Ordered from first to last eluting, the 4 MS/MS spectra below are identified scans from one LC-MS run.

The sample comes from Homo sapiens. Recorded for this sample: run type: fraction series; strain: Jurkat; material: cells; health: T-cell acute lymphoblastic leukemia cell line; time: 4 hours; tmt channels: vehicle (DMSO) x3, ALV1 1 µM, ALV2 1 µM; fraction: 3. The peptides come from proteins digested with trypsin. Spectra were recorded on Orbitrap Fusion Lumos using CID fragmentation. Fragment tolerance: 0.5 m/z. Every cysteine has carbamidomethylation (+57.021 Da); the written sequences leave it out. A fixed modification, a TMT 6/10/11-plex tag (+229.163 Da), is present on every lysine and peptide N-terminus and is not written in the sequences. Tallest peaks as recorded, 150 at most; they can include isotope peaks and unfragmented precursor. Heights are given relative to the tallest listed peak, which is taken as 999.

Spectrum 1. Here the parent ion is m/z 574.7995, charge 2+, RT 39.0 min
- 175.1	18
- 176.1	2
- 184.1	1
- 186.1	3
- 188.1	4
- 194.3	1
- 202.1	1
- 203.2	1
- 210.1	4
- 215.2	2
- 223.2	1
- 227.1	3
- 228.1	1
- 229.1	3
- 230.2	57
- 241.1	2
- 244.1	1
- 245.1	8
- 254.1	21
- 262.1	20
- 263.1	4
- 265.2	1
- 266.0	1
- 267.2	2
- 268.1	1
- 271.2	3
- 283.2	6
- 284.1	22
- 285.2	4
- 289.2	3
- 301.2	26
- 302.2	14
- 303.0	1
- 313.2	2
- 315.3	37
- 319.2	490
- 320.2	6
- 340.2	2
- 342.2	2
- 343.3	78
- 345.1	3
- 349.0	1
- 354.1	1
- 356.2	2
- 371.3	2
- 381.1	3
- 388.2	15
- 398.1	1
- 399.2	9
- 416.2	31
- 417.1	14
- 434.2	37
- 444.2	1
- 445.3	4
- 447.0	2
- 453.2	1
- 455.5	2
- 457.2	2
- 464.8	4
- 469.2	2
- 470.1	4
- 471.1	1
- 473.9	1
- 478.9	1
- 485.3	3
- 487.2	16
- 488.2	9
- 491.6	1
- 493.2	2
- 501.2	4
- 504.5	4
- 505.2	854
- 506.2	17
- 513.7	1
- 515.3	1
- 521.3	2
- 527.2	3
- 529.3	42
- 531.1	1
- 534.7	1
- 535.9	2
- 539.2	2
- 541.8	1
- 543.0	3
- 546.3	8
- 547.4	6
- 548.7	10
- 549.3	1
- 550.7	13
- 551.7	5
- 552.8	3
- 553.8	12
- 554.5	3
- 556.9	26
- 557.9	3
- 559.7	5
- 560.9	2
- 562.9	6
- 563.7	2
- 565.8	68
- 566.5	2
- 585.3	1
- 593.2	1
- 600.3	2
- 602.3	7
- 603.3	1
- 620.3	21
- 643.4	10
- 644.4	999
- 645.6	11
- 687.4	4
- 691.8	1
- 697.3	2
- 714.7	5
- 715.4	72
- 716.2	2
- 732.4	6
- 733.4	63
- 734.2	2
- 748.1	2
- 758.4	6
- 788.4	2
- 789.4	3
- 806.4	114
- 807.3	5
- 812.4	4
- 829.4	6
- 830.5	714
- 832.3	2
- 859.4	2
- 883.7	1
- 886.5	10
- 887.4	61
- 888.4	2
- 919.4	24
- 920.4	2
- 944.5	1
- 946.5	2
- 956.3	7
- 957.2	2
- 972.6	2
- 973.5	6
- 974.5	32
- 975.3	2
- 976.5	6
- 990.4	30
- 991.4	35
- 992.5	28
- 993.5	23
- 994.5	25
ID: IWDAN(deam)GSR (confidence 0.99)
Annotated peaks:
262.1  y(2)
301.2  y(3)-H2O
315.3  a(1)
319.2  y(3)
343.3  b(1)
416.2  y(4)-H2O
434.2  y(4)
505.2  y(5)
506.2  y(5) isotope
529.3  b(2)
565.8  precursor-H2O++
620.3  y(6)
644.4  b(3)
645.6  b(3) isotope
715.4  b(4)
806.4  y(7)
807.3  y(7) isotope
830.5  b(5)
887.4  b(6)
888.4  b(6) isotope
974.5  b(7)
975.3  b(7) isotope

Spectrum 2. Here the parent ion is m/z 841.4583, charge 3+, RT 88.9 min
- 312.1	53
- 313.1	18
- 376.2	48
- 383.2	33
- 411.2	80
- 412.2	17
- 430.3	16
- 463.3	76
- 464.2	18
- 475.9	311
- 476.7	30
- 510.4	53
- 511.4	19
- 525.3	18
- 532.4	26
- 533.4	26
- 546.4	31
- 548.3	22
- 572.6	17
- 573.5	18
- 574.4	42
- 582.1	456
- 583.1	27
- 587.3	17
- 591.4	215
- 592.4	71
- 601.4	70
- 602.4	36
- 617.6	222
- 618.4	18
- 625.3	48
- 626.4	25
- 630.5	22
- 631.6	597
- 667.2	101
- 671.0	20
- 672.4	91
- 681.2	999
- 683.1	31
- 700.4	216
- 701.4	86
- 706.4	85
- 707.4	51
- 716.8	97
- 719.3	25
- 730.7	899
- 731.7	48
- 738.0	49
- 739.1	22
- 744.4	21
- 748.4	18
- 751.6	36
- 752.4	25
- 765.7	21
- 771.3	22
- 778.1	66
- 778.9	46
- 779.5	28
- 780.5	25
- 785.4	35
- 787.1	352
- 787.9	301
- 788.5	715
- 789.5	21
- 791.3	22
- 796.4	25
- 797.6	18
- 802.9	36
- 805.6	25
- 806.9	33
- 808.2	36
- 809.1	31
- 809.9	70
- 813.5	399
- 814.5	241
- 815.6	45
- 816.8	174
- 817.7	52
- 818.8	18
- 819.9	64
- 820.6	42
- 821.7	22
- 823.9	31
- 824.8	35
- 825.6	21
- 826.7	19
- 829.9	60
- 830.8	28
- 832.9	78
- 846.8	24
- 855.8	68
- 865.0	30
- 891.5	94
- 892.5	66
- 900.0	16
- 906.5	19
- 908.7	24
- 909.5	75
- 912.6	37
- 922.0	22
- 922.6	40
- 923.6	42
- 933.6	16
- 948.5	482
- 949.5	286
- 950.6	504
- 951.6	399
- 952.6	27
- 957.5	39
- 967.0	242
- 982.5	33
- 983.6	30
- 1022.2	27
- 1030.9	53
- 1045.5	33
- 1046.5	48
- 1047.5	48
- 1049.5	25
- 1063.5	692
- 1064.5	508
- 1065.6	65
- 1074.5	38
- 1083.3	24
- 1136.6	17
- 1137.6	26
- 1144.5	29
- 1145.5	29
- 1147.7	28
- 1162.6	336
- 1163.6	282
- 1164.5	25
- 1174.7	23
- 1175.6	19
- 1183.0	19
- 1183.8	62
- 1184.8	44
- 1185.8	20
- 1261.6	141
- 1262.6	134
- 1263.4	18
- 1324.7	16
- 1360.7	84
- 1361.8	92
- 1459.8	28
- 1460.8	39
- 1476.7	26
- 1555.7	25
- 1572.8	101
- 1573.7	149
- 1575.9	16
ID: SLGNVIHPDVVVN(deam)GGQDQSK (confidence 0.99)
Annotated peaks:
376.2  y(1)
430.3  b(2)
463.3  y(2)
464.2  y(2) isotope
475.9  b(7)++
574.4  y(3)-NH3
582.1  b(9)++ or y(9)++
591.4  y(3)
592.4  y(3) isotope
601.4  b(4)
602.4  b(4) isotope
631.6  y(10)++ or b(10)++
681.2  b(11)++ or y(11)++
700.4  b(5)
701.4  b(5) isotope
706.4  y(4)
707.4  y(4) isotope
730.7  b(12)++
787.1  y(13)++
787.9  b(13)++
813.5  b(6)
814.5  b(6) isotope
816.8  b(14)++
891.5  y(6)
892.5  y(6) isotope
948.5  y(7)
949.5  y(7) isotope
950.6  b(7)
967.0  b(17)++
1063.5  y(8)
1064.5  y(8) isotope
1162.6  b(9) or y(9)
1261.6  y(10) or b(10)
1360.7  y(11)
1459.8  b(12)
1572.8  y(13)

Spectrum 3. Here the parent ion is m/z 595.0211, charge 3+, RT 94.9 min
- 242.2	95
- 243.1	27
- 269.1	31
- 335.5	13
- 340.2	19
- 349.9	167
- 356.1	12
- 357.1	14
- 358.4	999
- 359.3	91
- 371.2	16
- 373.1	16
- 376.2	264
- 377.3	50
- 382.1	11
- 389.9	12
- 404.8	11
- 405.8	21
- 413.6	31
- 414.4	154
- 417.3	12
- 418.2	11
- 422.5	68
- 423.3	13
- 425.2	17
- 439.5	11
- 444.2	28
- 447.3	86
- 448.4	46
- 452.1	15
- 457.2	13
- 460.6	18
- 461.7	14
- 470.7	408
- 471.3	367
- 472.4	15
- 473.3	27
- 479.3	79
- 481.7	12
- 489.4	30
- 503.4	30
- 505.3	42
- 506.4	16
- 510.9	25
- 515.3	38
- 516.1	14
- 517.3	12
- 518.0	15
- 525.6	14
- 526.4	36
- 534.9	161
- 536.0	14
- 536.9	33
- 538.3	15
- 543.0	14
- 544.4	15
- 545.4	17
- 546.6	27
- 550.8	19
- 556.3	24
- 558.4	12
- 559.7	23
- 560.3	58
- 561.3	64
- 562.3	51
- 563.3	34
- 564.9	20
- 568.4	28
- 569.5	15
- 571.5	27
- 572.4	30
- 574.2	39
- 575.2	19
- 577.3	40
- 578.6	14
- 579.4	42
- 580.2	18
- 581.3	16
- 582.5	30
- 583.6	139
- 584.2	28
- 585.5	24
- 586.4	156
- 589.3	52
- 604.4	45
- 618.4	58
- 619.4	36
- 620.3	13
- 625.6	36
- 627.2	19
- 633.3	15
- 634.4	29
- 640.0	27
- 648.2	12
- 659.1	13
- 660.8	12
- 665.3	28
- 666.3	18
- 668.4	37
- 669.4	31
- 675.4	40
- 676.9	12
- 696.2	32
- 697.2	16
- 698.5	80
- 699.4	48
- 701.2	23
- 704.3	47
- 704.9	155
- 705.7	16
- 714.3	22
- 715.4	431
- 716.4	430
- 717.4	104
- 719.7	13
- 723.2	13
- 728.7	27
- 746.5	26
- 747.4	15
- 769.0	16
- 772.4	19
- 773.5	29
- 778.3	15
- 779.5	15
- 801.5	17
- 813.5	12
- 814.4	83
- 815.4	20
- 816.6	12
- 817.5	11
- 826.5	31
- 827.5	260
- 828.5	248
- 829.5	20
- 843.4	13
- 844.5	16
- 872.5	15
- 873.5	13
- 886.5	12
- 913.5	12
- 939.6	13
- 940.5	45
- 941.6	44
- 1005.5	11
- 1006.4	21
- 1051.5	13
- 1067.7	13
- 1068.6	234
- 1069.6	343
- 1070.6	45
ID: LQN(deam)LQLQPGNAK (confidence 0.90)
Annotated peaks:
358.4  y(5)++
376.2  y(1)
377.3  y(1) isotope
414.4  b(5)++
447.3  y(2)
470.7  b(6)++
471.3  b(2)
472.4  b(2) isotope
534.9  b(7)++
561.3  y(3)
583.6  b(8)++
586.4  b(3)
618.4  y(4)
698.5  y(5)-NH3
715.4  y(5)
827.5  b(5)
940.5  b(6)
1068.6  b(7)

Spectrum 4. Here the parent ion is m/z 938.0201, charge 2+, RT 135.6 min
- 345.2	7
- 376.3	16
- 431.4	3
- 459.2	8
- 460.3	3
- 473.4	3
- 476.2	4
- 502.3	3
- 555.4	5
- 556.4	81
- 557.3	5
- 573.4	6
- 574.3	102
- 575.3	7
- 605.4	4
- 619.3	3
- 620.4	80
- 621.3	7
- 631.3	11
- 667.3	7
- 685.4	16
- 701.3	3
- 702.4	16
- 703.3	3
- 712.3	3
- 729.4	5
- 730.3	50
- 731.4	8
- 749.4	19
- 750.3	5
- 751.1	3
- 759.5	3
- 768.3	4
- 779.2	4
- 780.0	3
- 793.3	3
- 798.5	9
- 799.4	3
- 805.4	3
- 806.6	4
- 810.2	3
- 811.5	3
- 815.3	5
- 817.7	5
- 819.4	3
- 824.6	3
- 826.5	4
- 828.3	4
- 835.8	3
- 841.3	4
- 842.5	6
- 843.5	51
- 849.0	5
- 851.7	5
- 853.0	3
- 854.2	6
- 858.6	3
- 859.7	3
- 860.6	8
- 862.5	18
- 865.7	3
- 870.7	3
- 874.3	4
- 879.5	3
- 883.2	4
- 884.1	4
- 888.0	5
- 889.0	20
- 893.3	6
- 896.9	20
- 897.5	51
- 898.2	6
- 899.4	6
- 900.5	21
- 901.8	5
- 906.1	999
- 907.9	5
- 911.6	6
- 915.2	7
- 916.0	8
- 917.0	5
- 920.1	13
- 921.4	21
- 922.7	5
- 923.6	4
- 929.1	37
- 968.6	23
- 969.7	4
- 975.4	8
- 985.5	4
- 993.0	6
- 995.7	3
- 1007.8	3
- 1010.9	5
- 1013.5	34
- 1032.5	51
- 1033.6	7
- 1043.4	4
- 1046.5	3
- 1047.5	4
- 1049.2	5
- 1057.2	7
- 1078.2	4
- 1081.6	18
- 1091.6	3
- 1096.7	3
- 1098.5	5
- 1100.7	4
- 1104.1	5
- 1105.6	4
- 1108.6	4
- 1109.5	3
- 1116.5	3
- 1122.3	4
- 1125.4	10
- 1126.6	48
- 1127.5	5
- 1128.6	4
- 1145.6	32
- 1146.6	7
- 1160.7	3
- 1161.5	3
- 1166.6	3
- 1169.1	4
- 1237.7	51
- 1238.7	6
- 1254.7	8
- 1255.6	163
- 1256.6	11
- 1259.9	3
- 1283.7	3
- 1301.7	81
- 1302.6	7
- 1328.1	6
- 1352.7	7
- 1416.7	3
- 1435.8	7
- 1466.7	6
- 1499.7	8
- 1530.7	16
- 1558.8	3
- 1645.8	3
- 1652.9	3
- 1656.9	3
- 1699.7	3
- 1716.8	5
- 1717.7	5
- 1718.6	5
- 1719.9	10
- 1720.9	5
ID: DNN(deam)GVIGLLEPM(ox)K (confidence 0.90); or DN(deam)NGVIGLLEPM(ox)K (confidence 0.05)
Annotated peaks (first sequence):
556.4  b(3)-H2O
574.3  b(3)
575.3  b(3) isotope
620.4  y(3)
621.3  y(3) isotope
730.3  b(5)
843.5  b(6)
900.5  b(7)
929.1  precursor-H2O++
1013.5  b(8)
1032.5  y(7)
1033.6  y(7) isotope
1126.6  b(9)
1127.5  b(9) isotope
1145.6  y(8)
1146.6  y(8) isotope
1237.7  b(10)-H2O
1238.7  b(10)-H2O isotope
1255.6  b(10)
1256.6  b(10) isotope
1301.7  y(10)
1302.6  y(10) isotope